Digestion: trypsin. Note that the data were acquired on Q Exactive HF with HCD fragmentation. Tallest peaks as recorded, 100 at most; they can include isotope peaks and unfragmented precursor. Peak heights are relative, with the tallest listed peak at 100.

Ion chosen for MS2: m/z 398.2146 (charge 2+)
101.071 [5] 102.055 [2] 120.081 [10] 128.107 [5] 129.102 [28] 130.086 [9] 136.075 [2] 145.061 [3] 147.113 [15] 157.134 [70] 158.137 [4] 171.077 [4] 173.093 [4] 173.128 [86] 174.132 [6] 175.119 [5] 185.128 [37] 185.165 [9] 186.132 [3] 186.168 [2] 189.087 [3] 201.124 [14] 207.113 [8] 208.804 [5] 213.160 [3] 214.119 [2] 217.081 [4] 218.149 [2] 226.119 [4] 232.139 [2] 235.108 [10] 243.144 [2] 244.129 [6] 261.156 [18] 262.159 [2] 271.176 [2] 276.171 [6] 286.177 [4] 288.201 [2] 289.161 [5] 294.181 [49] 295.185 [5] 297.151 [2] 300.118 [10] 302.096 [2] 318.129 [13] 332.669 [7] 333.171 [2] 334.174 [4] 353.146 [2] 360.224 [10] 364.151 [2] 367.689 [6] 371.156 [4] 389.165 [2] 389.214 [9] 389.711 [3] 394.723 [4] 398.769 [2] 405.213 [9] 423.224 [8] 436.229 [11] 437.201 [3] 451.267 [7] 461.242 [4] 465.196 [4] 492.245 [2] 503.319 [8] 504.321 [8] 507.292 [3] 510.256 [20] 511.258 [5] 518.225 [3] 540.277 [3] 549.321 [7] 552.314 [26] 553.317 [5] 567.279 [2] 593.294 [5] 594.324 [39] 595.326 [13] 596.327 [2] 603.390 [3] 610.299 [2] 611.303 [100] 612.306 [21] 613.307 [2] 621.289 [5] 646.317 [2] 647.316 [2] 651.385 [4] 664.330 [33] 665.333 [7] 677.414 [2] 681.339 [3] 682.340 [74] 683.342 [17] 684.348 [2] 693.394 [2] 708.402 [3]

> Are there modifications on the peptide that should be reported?
Nope.

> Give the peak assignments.
147.113 = y1+, 294.181 = y2+, 423.224 = y3+, 510.256 = y4+, 611.303 = y5+, 682.340 = y6+, 185.128 = b2+, 286.177 = b3+, 129.102 = y1-H2O+, 130.086 = y1-NH3+, 276.171 = y2-H2O+, 405.213 = y3-H2O+, 492.245 = y4-H2O+, 593.294 = y5-H2O+, 297.151 = y5-H2O++, 664.330 = y6-H2O+, 332.669 = y6-H2O++, 157.134 = a2+, 389.214 = p-H2O++, 171.077 = int. TS-H2O, 173.093 = int. AT, 189.087 = int. TS, 217.081 = int. SE, 300.118 = int. TSE-H2O, 318.129 = int. TSE, 364.151 = int. SEF, 389.165 = int. ATSE, 465.196 = int. TSEF, 102.055 = immonium E, 120.081 = immonium F, 158.137 = a2+ 13C, 186.132 = b2+ 13C, 295.185 = y2+ 13C, 333.171 = y6-H2O++ 13C, 511.258 = y4+ 13C, 612.306 = y5+ 13C, 613.307 = y5+ 13C2, 665.333 = y6-H2O+ 13C, 683.342 = y6+ 13C, 684.348 = y6+ 13C2

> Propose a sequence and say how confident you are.
LATSEFK (very strong, 99%)

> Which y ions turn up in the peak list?
y1, y2, y3, y4, y5 and y6.

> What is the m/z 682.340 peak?
m/z: 682.340 | Ion: y6+ | Description: the last 6 residues (ATSEFK), charge 1+

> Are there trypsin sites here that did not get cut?
No site was missed.